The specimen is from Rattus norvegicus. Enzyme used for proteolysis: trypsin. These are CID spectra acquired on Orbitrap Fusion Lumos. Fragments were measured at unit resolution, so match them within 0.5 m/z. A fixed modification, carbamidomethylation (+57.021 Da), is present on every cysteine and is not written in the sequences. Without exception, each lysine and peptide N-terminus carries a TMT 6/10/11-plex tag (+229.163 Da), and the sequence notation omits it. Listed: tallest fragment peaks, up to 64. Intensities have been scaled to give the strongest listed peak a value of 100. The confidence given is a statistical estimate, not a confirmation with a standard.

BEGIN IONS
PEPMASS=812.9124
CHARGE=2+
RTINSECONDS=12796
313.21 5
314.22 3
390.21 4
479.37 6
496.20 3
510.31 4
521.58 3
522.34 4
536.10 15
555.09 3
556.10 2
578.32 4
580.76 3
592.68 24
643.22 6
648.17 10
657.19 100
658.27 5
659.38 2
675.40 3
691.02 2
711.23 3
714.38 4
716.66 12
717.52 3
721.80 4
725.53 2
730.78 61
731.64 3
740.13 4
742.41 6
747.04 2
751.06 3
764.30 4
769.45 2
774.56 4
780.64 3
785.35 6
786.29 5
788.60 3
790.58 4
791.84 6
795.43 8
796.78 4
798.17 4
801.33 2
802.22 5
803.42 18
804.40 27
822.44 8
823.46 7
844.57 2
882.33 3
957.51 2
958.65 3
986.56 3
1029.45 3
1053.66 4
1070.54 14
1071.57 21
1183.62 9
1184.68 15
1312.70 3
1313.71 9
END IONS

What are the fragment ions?
y2: 313.21
y6: 725.53
y7: 822.44
b2: 496.20
b3: 659.38
b5: 803.42
b7: 957.51
b8: 1070.54
b8++: 536.10
b9: 1183.62
b9++: 592.68
b10: 1312.70
b10++: 657.19
b11++: 730.78
b5-H2O: 785.35

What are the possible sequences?
- HEYGSPGILEFF (0.99)

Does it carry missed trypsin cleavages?
Zero missed sites.

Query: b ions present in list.
b2, b3, b5, b7, b8, b9, b10 and b11.

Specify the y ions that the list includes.
y2, y6 and y7.

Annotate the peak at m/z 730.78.
The peak at m/z 730.78 is the ion b11++, which here means the first 11 residues (HEYGSPGILEF), charge 2+.